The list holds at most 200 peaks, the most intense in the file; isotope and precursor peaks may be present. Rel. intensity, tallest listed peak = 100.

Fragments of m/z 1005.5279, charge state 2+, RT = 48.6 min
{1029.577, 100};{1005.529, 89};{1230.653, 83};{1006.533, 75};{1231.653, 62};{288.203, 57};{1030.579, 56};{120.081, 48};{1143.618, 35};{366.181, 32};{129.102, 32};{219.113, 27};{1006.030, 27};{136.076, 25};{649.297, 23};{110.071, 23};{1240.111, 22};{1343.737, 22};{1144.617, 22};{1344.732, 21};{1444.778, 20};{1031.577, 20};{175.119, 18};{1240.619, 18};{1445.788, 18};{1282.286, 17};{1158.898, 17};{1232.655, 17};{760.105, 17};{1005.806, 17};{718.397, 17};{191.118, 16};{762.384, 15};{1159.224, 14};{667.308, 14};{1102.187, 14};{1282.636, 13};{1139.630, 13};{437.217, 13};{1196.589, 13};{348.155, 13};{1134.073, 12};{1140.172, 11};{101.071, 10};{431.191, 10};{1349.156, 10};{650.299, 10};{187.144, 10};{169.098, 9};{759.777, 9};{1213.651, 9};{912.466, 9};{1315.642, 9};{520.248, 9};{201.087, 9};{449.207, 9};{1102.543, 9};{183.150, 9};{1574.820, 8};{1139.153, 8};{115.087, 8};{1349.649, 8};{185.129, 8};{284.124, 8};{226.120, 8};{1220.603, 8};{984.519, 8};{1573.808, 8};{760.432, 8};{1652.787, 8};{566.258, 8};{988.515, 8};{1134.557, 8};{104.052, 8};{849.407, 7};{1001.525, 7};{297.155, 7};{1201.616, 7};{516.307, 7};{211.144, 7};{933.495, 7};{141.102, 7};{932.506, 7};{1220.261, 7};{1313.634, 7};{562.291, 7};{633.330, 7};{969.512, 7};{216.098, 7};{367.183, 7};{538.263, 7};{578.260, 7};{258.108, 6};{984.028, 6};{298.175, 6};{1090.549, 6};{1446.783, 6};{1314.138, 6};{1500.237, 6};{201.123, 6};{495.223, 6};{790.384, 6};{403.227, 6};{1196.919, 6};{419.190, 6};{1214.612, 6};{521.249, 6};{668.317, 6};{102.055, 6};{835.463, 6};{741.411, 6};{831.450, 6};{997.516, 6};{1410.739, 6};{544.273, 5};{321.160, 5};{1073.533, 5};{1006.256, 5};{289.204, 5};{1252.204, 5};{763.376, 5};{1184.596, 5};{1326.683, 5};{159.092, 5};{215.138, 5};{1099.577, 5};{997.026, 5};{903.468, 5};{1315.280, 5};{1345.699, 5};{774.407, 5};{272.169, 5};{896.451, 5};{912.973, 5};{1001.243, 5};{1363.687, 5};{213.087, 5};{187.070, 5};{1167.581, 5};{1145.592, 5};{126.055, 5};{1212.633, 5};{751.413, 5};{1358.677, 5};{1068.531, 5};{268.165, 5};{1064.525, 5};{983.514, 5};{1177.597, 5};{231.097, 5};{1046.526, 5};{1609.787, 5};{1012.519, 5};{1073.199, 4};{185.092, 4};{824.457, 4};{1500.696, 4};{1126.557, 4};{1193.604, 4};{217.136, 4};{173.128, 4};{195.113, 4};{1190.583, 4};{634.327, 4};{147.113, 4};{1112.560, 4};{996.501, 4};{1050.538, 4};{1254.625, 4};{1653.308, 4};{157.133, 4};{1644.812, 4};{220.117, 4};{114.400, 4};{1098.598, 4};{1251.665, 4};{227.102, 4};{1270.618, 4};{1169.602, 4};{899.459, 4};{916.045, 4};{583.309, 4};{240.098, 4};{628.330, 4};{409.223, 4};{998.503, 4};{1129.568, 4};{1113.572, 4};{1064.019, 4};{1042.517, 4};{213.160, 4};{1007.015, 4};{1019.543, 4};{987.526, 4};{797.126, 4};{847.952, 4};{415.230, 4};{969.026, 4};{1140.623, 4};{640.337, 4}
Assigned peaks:
* 175.119 = y1 +R
* 288.203 = y2 +I
* 403.227 = y3 +D
* 516.307 = y4 +L
* 718.397 = y6 +CV
* 1029.577 = y9 +PTL
* 1143.618 = y10 +N
* 1230.653 = y11 +S
* 1343.737 = y12 +I
* 1444.778 = y13 +T
* 1573.808 = y14 +E
* 219.113 = b2 +AF
* 366.181 = b3 +F
* 437.217 = b4 +A
* 566.258 = b5 +E
* 667.308 = b6 +T
* 1212.633 = y11-H2O
* 649.297 = b6-H2O
* 762.384 = b7-H2O
* 849.407 = b8-H2O
* 191.118 = a2
* 409.223 = a4
* 538.263 = a5
* 173.128 = internal IS-CO
* 187.144 = internal TI-CO
* 201.087 = internal AE
* 201.123 = internal IS
* 213.087 = internal ET-H2O
* 213.160 = internal VL
* 215.138 = internal TI
* 231.097 = internal ET
* 348.155 = internal FAE
* 495.223 = internal FFAE
* 102.055 = imm. E
* 120.081 = imm. F
* 220.117 = b2 13C
* 289.204 = y2 13C
* 367.183 = b3 13C
* 650.299 = b6-H2O 13C
* 668.317 = b6 13C
* 1030.579 = y9 13C
* 1031.577 = y9 13C2
* 1144.617 = y10 13C
* 1231.653 = y11 13C
* 1232.655 = y11 13C2
* 1344.732 = y12 13C
* 1445.788 = y13 13C
* 1446.783 = y13 13C2
* 1574.820 = y14 13C
Potential peptides:
* AFFAETISNPTLCVLDIR (prob. 99%)
Elemental formula: C91H144N22O27S | Mass error: +6.0 ppm | Backbone bonds with an ion: 13 of 17 | Species: Akkermansia muciniphila | Measured neutral mass: 2009.041 Da

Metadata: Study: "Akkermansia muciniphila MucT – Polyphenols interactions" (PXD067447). Taxon: Akkermansia muciniphila ATCC BAA-835. The sample: strain: MucT (ATCC BAA-835); material: cells; medium: basal medium; treatment: vehicle control; time: 21 h. Peptides were generated by digestion with trypsin. Acquisition details: instrument Orbitrap Exploris 480, fragmentation HCD.